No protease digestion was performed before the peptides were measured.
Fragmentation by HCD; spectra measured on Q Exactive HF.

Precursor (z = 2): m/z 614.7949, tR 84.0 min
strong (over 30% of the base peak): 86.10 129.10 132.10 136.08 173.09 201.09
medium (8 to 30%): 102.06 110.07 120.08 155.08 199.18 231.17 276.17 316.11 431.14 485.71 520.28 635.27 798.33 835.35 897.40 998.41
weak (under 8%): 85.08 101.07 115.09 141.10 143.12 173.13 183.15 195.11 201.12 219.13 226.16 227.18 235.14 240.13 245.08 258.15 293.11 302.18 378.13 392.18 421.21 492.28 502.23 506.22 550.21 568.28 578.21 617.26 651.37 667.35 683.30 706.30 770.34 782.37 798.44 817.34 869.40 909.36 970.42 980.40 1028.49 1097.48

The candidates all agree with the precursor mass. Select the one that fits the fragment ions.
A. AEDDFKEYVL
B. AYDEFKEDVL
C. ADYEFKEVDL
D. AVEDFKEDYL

The answer is A, AEDDFKEYVL.

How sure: almost certain, 99%
Assignments: [(86.10, "imm(L/I)"), (102.06, "imm(E)"), (120.08, "imm(F)"), (132.10, "y1"), (136.08, "imm(Y)"), (173.09, "a2"), (201.09, "b2"), (231.17, "y2"), (240.13, "internal-KE-H2O"), (245.08, "internal-ED"), (258.15, "internal-KE"), (276.17, "internal-FK"), (293.11, "internal-EY"), (316.11, "b3"), (378.13, "internal-DDF"), (392.18, "internal-EYV"), (421.21, "internal-KEY"), (431.14, "b4"), (506.22, "internal-DDFK"), (520.28, "internal-KEYV"), (550.21, "a5"), (568.28, "internal-FKEY"), (578.21, "b5"), (651.37, "y5"), (706.30, "b6"), (798.44, "y6"), (817.34, "b7-H2O"), (835.35, "b7"), (970.42, "a8"), (980.40, "b8-H2O"), (998.41, "b8"), (1028.49, "y8"), (1097.48, "b9")]